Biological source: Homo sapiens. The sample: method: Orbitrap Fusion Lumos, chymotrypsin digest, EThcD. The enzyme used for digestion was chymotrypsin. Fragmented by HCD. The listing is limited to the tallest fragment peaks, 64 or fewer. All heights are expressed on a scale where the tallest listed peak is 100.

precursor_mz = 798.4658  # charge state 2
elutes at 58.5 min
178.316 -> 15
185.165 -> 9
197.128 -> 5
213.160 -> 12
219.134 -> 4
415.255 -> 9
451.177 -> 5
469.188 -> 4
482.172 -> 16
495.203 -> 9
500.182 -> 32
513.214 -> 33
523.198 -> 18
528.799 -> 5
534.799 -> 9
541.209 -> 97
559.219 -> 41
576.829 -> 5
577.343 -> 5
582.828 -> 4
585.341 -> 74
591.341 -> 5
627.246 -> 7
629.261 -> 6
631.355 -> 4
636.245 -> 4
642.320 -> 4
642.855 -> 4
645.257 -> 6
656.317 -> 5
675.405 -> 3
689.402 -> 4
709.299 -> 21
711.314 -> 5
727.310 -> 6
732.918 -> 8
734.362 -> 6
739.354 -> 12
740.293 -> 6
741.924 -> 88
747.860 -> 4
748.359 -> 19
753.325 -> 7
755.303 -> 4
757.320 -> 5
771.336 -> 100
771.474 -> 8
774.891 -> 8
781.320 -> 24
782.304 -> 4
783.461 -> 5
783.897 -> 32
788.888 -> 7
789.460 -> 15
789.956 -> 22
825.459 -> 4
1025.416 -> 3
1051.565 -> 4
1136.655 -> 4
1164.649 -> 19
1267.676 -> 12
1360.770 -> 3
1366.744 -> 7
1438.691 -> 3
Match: VLVDNQRSRLPVSL [firm, 99%]
Modified residues: none
Formula: C69H122N22O21
Error: +1.0 ppm
Bonds covered: 8 of 13
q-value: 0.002
Neutral mass: 1594.917 Da
Order taken from the database: V1-L2, N5-R7, S8-R9, P11-V12
Peak labels:
- 185.165: a2
- 213.160: b2
- 219.134: y2
- 415.255: y4
- 534.799: b9^2
- 576.829: y10-NH3^2
- 582.828: b10-NH3^2
- 585.341: y10^2
- 591.341: b10^2
- 631.355: b11-NH3^2
- 642.855: y11^2
- 689.402: b12^2
- 732.918: b13^2
- 771.474: y7
- 789.460: p-H2O^2
- 789.956: p-NH3^2
- 825.459: b7
- 1051.565: b9-NH3
- 1164.649: b10-NH3
- 1267.676: y11-NH3
- 1360.770: b12-NH3
- 1366.744: y12-NH3